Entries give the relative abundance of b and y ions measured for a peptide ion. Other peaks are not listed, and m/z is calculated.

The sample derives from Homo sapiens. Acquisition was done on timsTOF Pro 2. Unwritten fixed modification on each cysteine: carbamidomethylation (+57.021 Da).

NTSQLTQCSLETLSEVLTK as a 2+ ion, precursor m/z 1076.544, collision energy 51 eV
248.160   594 = y2
361.245   644 = y3
431.188   762 = b4
544.273   378 = b5
589.356   497 = y5
645.320   706 = b6
676.388   70 = y6
773.379   140 = b7
789.472   623 = y7
890.519   322 = y8
933.409   867 = b8
1019.562   657 = y9
1132.646   1000 = y10
1219.678   392 = y11
1363.616   461 = b12

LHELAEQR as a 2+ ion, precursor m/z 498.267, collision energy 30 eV
251.150   252 = b2
380.193   127 = b3
503.257   184 = y4
616.341   1000 = y5
745.384   493 = y6
821.415   269 = b7
882.443   210 = y7

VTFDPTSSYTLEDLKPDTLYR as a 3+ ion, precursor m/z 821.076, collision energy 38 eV
338.182   135 = y2
446.748   645 = y7++
463.219   1000 = b4
552.314   321 = y4
667.341   388 = y5
681.867   465 = y11++
764.394   819 = y6
813.922   486 = y13++
857.438   183 = y14++
892.489   431 = y7
900.954   333 = y15++
951.478   526 = y16++
1000.005   789 = y17++
1005.573   187 = y8
1057.518   670 = y18++
1120.600   220 = y9
1131.052   303 = y19++
1181.576   214 = y20++
1249.642   309 = y10
1362.726   309 = y11